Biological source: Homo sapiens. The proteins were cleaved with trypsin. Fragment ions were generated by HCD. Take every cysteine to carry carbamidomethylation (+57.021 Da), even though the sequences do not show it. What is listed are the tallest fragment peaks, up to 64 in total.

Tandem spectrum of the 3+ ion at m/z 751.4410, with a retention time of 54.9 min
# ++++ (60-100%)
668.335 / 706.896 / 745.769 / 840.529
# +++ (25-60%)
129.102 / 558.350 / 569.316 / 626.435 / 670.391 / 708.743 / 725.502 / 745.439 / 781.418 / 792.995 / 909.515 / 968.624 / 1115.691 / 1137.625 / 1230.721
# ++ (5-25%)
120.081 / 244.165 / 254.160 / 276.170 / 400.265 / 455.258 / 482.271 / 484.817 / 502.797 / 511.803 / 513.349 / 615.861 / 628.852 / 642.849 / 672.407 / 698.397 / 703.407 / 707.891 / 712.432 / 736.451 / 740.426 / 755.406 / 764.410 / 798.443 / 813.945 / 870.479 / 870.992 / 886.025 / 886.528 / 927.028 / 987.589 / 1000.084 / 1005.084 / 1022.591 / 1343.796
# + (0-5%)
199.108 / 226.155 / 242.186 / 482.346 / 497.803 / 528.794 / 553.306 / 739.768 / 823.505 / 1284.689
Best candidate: PRIDADLKLDFKDVLLRPK
Chance of being right: 99%
Calculated mass: 2251.3052 Da | Backbone bonds with an ion: 15 of 18 | Taxon: Homo sapiens | Order taken from the database: P1-R2, I3-D4, P18-K19
Marked peaks:
120.081	imm. F
129.102	y1-H2O
226.155	y2-H2O
242.186	internal LK
244.165	y2
254.160	b2
276.170	internal FK
400.265	y3
455.258	b8^2
482.271	b4
482.346	internal VLLR
484.817	y8^2
502.797	b9-H2O^2
511.803	b9^2
513.349	y4
553.306	b5
558.350	y9^2
569.316	b10^2
615.861	y10^2
626.435	y5
642.849	b11^2
668.335	b6
672.407	y11^2
706.896	b12^2
725.502	y6
736.451	y12^2
745.439	precursor-H2O^3
745.769	precursor-NH3^3
755.406	b13-H2O^2
764.410	b13^2
781.418	b7
792.995	y13^2
813.945	b14^2
823.505	y7-NH3
840.529	y7
870.479	b15^2
886.025	y15^2
886.528	y15^2 iso1
909.515	b8
927.028	b16^2
968.624	y8
1000.084	y17^2
1005.084	b17^2
1022.591	b9
1115.691	y9
1137.625	b10
1230.721	y10
1284.689	b11
1343.796	y11